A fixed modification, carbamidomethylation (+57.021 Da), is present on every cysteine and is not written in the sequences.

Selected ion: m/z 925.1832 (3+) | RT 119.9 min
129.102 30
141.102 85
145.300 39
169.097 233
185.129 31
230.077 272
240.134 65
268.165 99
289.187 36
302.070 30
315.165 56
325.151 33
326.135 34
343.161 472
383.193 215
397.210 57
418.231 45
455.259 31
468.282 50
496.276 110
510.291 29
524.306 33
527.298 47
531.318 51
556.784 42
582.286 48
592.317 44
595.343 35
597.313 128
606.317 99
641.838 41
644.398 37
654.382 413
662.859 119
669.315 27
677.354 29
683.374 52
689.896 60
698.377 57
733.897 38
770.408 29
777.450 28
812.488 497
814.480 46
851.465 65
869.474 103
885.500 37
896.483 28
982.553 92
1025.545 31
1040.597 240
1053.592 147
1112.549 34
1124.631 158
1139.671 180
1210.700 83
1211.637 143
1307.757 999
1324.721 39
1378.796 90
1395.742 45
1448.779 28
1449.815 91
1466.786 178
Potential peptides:
1. NDLPAASKVESVIAAPAVDLPALLEAAK (99%)
Modified residues: none
Precursor mass error: +0.2 ppm
Share of listed intensity explained: 84%
Bond coverage: 18 of 27
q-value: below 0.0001
From protein: Triosephosphate isomerase (tpiA, A0A3S6QSM0)
Position in protein: 28-55
Neutral mass: 2772.528 Da
Residues the ladder does not order: N1-D2, P4-A6, K8-V9, E10-S11, D19-L20, P21-A22, A26-K28
Fragment matches:
129.102 30 y1-H2O
141.102 85 internal PA-CO
145.300 39 none
169.097 233 internal PA
185.129 31 internal IA
230.077 272 b2
240.134 65 internal PAA
268.165 99 internal PAV
289.187 36 y3
302.070 30 none
315.165 56 a3
325.151 33 b3-H2O
326.135 34 b3-NH3
343.161 472 b3
383.193 215 internal PAVD
397.210 57 internal DLPA
418.231 45 y4
455.259 31 internal PAASK
468.282 50 none
496.276 110 internal PAVDL
510.291 29 none
524.306 33 internal PALLE
527.298 47 none
531.318 51 y5
556.784 42 b11(2+)
582.286 48 b6
592.317 44 none
595.343 35 internal PALLEA
597.313 128 b12-H2O(2+)
606.317 99 b12(2+)
641.838 41 none
644.398 37 y6
654.382 413 y13(2+)
662.859 119 b13(2+)
669.315 27 b7
677.354 29 none
683.374 52 none
689.896 60 y14(2+)
698.377 57 b14(2+)
733.897 38 b15(2+)
770.408 29 none
777.450 28 none
812.488 497 y8
814.480 46 none
851.465 65 none
869.474 103 none
885.500 37 none
896.483 28 b9
982.553 92 none
1025.545 31 none
1040.597 240 y10
1053.592 147 none
1112.549 34 b11
1124.631 158 none
1139.671 180 y11
1210.700 83 y12
1211.637 143 b12
1307.757 999 y13
1324.721 39 b13
1378.796 90 y14
1395.742 45 b14
1448.779 28 b15-H2O
1449.815 91 y15
1466.786 178 b15

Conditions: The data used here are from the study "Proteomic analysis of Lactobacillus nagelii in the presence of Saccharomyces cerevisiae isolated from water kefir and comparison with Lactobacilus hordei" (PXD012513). Cultures TCA-precipitated, acetone washed, urea lysis with glass-bead disruption, DTT reduction, chloroacetamide alkylation, trypsin digestion, C18 desalting; nanoLC C18 120 min gradient on Q Exactive HF, data-dependent HCD, label-free. Conditions of this sample: organism: Liquorilactobacillus hordei; strain: TMW 1.1822; material: whole culture cells; treatment: none (single culture); time: 10 hour; medium: water kefir medium. Proteolytic enzyme: trypsin. Acquired on Q Exactive HF with HCD.